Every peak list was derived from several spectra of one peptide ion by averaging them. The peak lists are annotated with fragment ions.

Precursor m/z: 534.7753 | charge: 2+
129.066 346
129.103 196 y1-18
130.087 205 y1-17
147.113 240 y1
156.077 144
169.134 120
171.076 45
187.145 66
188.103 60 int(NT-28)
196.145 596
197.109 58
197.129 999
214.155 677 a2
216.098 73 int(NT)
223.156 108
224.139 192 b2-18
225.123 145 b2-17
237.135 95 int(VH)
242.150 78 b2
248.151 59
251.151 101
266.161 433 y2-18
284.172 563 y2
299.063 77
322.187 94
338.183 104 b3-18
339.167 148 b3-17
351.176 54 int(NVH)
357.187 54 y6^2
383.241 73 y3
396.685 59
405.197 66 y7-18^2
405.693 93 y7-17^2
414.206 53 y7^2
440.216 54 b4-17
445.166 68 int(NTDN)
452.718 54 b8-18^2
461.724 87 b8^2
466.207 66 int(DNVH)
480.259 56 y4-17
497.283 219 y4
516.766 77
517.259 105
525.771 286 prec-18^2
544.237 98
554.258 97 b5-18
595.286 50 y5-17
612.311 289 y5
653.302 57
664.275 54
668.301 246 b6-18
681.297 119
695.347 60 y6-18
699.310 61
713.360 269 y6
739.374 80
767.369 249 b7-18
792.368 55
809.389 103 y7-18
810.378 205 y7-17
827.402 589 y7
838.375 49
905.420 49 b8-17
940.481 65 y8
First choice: QINTDNVHK
ID confidence: 99%
Modified residues: none | Chemical formula: C44H73N15O16 | Calculated monoisotopic mass: 1067.5360 Da | Residues whose order the peaks leave open: none

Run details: Organism: Escherichia coli. These are HCD spectra.